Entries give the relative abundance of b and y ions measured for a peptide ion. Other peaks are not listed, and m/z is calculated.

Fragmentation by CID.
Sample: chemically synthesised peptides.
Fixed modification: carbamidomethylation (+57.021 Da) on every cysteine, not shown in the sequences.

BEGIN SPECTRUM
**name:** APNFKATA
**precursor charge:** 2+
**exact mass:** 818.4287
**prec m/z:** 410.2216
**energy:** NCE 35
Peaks
mz[169.097] = 7.0 = b2
mz[191.103] = 3.0 = y2
mz[262.140] = 2.0 = y3
mz[283.140] = 2.0 = b3
mz[315.174] = 2.0 = b6++
mz[326.177] = 9.0 = y6++
mz[365.698] = 20.0 = b7++
mz[374.703] = 100.0 = y7++
mz[390.235] = 7.0 = y4
mz[430.208] = 3.0 = b4
mz[537.303] = 9.0 = y5
mz[558.303] = 4.0 = b5
mz[629.341] = 3.0 = b6
mz[651.346] = 29.0 = y6
mz[730.388] = 5.0 = b7
mz[748.399] = 2.0 = y7
END SPECTRUM

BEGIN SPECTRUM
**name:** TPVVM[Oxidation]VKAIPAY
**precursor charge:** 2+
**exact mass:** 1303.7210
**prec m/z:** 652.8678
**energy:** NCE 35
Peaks
mz[253.118] = 6.0 = y2
mz[298.176] = 3.0 = b3
mz[350.171] = 50.0 = y3
mz[397.245] = 3.0 = b4
mz[463.255] = 6.0 = y4
mz[478.286] = 2.0 = b9++
mz[504.283] = 2.0 = y9++
mz[526.812] = 4.0 = b10++
mz[534.292] = 4.0 = y5
mz[544.280] = 4.0 = b5
mz[553.818] = 4.0 = y10++
mz[562.331] = 15.0 = b11++
mz[602.344] = 6.0 = y11++
mz[643.348] = 39.0 = b6
mz[662.387] = 3.0 = y6
mz[761.456] = 4.0 = y7
mz[771.443] = 3.0 = b7
mz[842.480] = 5.0 = b8
mz[908.491] = 12.0 = y8
mz[955.565] = 100.0 = b9
mz[1007.559] = 8.0 = y9
mz[1052.617] = 4.0 = b10
mz[1106.628] = 3.0 = y10
mz[1123.654] = 3.0 = b11
END SPECTRUM

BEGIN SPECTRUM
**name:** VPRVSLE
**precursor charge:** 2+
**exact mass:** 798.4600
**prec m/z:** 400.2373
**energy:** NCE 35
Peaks
mz[148.060] = 40.0 = y1
mz[197.128] = 4.0 = b2
mz[261.145] = 14.0 = y2
mz[270.169] = 1.0 = b5++
mz[326.711] = 10.0 = b6++
mz[348.177] = 3.0 = y3
mz[350.703] = 68.0 = y6++
mz[353.230] = 5.0 = b3
mz[447.245] = 4.0 = y4
mz[452.298] = 7.0 = b4
mz[539.330] = 20.0 = b5
mz[603.346] = 14.0 = y5
mz[652.414] = 100.0 = b6
mz[700.399] = 40.0 = y6
END SPECTRUM

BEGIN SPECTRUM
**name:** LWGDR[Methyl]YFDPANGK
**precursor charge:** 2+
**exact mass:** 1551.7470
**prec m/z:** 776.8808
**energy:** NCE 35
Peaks
mz[301.151] = 2.0 = y6++
mz[318.177] = 4.0 = y3
mz[389.214] = 2.0 = y4
mz[472.219] = 1.0 = b4
mz[486.267] = 70.0 = y5
mz[541.275] = 5.0 = y9++
mz[582.777] = 1.0 = b9++
mz[601.294] = 1.0 = y6
mz[618.296] = 1.0 = b10++
mz[627.299] = 2.0 = y11++
mz[642.336] = 1.0 = b5
mz[703.828] = 2.0 = b12++
mz[720.339] = 2.0 = y12++
mz[748.362] = 4.0 = y7
mz[952.468] = 3.0 = b7
mz[1067.495] = 100.0 = b8
mz[1081.542] = 1.0 = y9
mz[1235.584] = 3.0 = b10
mz[1253.591] = 1.0 = y11
mz[1349.627] = 3.0 = b11
mz[1406.649] = 1.0 = b12
END SPECTRUM

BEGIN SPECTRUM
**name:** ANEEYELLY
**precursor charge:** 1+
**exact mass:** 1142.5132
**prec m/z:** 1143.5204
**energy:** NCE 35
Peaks
mz[444.173] = 1.0 = b4
mz[537.292] = 1.0 = y4
mz[607.236] = 2.0 = b5
mz[700.355] = 2.0 = y5
mz[736.278] = 6.0 = b6
mz[849.362] = 32.0 = b7
mz[962.447] = 100.0 = b8
END SPECTRUM

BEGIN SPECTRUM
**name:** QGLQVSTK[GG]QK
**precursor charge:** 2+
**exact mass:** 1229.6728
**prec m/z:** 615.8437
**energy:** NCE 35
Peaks
mz[275.171] = 7.0 = y2
mz[299.171] = 10.0 = b3
mz[427.230] = 7.0 = b4
mz[466.762] = 7.0 = y7++
mz[517.309] = 12.0 = y3
mz[523.304] = 10.0 = y8++
mz[526.298] = 10.0 = b5
mz[542.791] = 15.0 = b9++
mz[551.814] = 8.0 = y9++
mz[705.389] = 100.0 = y5
mz[714.378] = 2.0 = b7
mz[804.457] = 38.0 = y6
mz[932.516] = 17.0 = y7
mz[956.516] = 3.0 = b8
mz[1045.600] = 4.0 = y8
mz[1084.575] = 5.0 = b9
mz[1102.621] = 2.0 = y9
END SPECTRUM

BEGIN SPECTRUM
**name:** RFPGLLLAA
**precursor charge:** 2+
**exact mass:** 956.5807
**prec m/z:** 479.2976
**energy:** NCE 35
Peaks
mz[161.092] = 3.0 = y2
mz[274.176] = 2.0 = y3
mz[304.177] = 2.0 = b2
mz[387.260] = 1.0 = y4
mz[399.255] = 16.0 = b7++
mz[401.230] = 3.0 = b3
mz[434.774] = 100.0 = b8++
mz[458.251] = 2.0 = b4
mz[571.335] = 2.0 = b5
mz[654.419] = 1.0 = y7
mz[684.419] = 5.0 = b6
mz[797.503] = 13.0 = b7
END SPECTRUM

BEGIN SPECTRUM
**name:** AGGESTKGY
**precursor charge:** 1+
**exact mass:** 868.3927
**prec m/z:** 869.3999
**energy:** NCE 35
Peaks
mz[315.130] = 9.0 = b4
mz[367.198] = 34.0 = y3
mz[402.162] = 5.0 = b5
mz[468.245] = 44.0 = y4
mz[503.210] = 35.0 = b6
mz[555.277] = 31.0 = y5
mz[631.305] = 100.0 = b7
mz[684.320] = 4.0 = y6
mz[688.326] = 98.0 = b8
mz[741.341] = 15.0 = y7
mz[798.363] = 5.0 = y8
END SPECTRUM

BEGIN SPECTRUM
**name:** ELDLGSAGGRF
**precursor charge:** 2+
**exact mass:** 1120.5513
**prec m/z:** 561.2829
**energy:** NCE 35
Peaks
mz[166.086] = 6.0 = y1
mz[243.134] = 6.0 = b2
mz[322.187] = 4.0 = y2
mz[358.161] = 12.0 = b3
mz[379.209] = 14.0 = y3
mz[382.706] = 4.0 = y8++
mz[436.230] = 73.0 = y4
mz[440.220] = 4.0 = y9++
mz[471.245] = 12.0 = b4
mz[478.743] = 41.0 = b10++
mz[496.762] = 1.0 = y10++
mz[507.267] = 43.0 = y5
mz[528.266] = 8.0 = b5
mz[594.299] = 32.0 = y6
mz[615.298] = 8.0 = b6
mz[651.321] = 100.0 = y7
mz[686.336] = 13.0 = b7
mz[743.357] = 3.0 = b8
mz[764.405] = 18.0 = y8
mz[800.378] = 2.0 = b9
mz[879.432] = 22.0 = y9
mz[956.480] = 10.0 = b10
END SPECTRUM

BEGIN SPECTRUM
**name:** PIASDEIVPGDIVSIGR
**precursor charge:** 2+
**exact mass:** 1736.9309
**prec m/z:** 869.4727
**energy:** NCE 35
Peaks
mz[282.181] = 1.0 = b3
mz[369.213] = 1.0 = b4
mz[432.257] = 3.0 = y4
mz[484.240] = 7.0 = b5
mz[531.325] = 2.0 = y5
mz[613.283] = 6.0 = b6
mz[644.409] = 4.0 = y6
mz[726.367] = 18.0 = b7
mz[759.436] = 2.0 = y7
mz[764.404] = 1.0 = y15++
mz[816.457] = 4.0 = y8
mz[820.946] = 5.0 = y16++
mz[825.435] = 45.0 = b8
mz[913.510] = 100.0 = y9
mz[922.488] = 2.0 = b9
mz[979.509] = 2.0 = b10
mz[1012.579] = 30.0 = y10
mz[1094.536] = 2.0 = b11
mz[1125.663] = 9.0 = y11
mz[1207.620] = 2.0 = b12
mz[1254.705] = 5.0 = y12
mz[1306.689] = 2.0 = b13
mz[1369.732] = 2.0 = y13
mz[1456.764] = 2.0 = y14
mz[1506.805] = 1.0 = b15
mz[1527.801] = 3.0 = y15
END SPECTRUM

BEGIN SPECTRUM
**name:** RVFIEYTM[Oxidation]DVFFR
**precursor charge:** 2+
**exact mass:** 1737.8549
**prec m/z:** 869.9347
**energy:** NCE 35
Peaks
mz[322.187] = 2.0 = y2
mz[455.245] = 2.0 = b7++
mz[466.221] = 1.0 = y7++
mz[469.256] = 3.0 = y3
mz[516.329] = 3.0 = b4
mz[568.324] = 100.0 = y4
mz[586.276] = 2.0 = b9++
mz[612.274] = 2.0 = y9++
mz[635.810] = 3.0 = b10++
mz[645.372] = 23.0 = b5
mz[668.816] = 2.0 = y10++
mz[683.351] = 4.0 = y5
mz[709.345] = 4.0 = b11++
mz[742.350] = 7.0 = y11++
mz[782.879] = 4.0 = b12++
mz[791.884] = 3.0 = y12++
mz[808.435] = 10.0 = b6
mz[830.387] = 30.0 = y6
mz[909.483] = 3.0 = b7
mz[931.434] = 1.0 = y7
mz[1056.518] = 1.0 = b8
mz[1094.498] = 13.0 = y8
mz[1171.545] = 54.0 = b9
mz[1223.540] = 2.0 = y9
mz[1270.614] = 5.0 = b10
mz[1336.624] = 1.0 = y10
mz[1417.682] = 4.0 = b11
mz[1564.750] = 5.0 = b12
mz[1582.761] = 3.0 = y12
END SPECTRUM

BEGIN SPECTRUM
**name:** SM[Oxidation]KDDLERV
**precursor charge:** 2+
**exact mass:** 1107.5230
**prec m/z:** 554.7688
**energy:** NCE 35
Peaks
mz[235.075] = 24.0 = b2
mz[274.187] = 18.0 = y2
mz[363.170] = 7.0 = b3
mz[403.230] = 13.0 = y3
mz[418.179] = 1.0 = b7++
mz[437.735] = 88.0 = y7++
mz[478.197] = 19.0 = b4
mz[496.229] = 96.0 = b8++
mz[511.253] = 21.0 = y8++
mz[516.314] = 54.0 = y4
mz[593.224] = 26.0 = b5
mz[631.341] = 45.0 = y5
mz[706.308] = 5.0 = b6
mz[746.368] = 100.0 = y6
mz[835.350] = 10.0 = b7
mz[874.463] = 81.0 = y7
mz[991.451] = 2.0 = b8
END SPECTRUM

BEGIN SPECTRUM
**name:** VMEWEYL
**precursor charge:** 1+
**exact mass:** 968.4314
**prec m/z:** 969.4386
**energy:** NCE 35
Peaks
mz[360.159] = 2.0 = b3
mz[424.208] = 2.0 = y3
mz[546.238] = 6.0 = b4
mz[610.287] = 6.0 = y4
mz[675.281] = 39.0 = b5
mz[739.330] = 11.0 = y5
mz[838.344] = 100.0 = b6
mz[870.370] = 2.0 = y6
END SPECTRUM

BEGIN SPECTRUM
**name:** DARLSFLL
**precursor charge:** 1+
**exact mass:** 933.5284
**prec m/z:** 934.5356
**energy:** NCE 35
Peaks
mz[343.172] = 2.0 = b3
mz[543.289] = 1.0 = b5
mz[690.357] = 4.0 = b6
mz[748.472] = 4.0 = y6
mz[803.441] = 10.0 = b7
mz[819.509] = 100.0 = y7
END SPECTRUM